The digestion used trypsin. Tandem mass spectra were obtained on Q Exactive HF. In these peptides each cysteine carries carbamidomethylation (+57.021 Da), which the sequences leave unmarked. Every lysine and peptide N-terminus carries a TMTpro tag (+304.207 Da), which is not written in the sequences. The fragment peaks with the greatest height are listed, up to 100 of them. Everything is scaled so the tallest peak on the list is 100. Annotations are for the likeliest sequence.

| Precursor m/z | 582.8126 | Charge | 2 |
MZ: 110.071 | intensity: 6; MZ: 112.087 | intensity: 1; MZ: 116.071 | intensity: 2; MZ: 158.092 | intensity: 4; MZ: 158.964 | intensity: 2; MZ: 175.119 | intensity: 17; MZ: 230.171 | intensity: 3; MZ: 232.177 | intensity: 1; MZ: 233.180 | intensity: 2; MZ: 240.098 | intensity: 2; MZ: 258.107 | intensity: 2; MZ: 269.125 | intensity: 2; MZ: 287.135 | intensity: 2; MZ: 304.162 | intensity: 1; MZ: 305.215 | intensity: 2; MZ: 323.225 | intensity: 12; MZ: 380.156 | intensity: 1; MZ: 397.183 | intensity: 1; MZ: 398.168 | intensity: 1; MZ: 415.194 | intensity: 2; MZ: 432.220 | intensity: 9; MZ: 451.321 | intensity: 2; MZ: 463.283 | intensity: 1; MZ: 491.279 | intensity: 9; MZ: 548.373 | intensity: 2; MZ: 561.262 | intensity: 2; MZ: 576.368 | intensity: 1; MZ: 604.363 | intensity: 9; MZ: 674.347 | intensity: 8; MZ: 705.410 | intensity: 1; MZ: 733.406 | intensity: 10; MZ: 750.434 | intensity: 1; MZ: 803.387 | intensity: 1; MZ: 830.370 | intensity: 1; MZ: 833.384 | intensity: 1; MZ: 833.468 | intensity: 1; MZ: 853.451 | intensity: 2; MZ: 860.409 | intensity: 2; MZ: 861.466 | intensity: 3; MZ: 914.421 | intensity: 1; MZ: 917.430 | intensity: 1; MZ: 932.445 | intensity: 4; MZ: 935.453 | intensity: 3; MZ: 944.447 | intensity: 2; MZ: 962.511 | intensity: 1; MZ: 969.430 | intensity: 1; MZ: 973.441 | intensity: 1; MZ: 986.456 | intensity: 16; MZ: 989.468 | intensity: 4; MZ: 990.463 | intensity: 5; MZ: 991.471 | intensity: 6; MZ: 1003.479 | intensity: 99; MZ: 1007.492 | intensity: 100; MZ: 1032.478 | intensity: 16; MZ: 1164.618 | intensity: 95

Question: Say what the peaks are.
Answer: {"175.12": "y1", "304.16": "y2", "432.22": "y3", "561.26": "y4", "674.35": "y5", "803.39": "y6", "491.28": "b2", "604.36": "b3", "733.41": "b4", "861.47": "b5", "158.09": "y1-NH3", "287.14": "y2-NH3", "415.19": "y3-NH3", "463.28": "a2", "576.37": "a3", "705.41": "a4", "833.47": "a5", "1164.62": "parent", "112.09": "Imm-R-NH3", "305.22": "whole tag"}

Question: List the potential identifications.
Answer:
#1 GEIEQER (99%)

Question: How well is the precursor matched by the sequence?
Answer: We calculate m/z 582.8126, so the error is -0.1 ppm.

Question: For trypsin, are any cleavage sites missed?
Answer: None were missed.

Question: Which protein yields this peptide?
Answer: Plasma membrane calcium-transporting ATPase 2 (Atp2b2, P11506), residues 771 to 777 (shared; other genes: 2).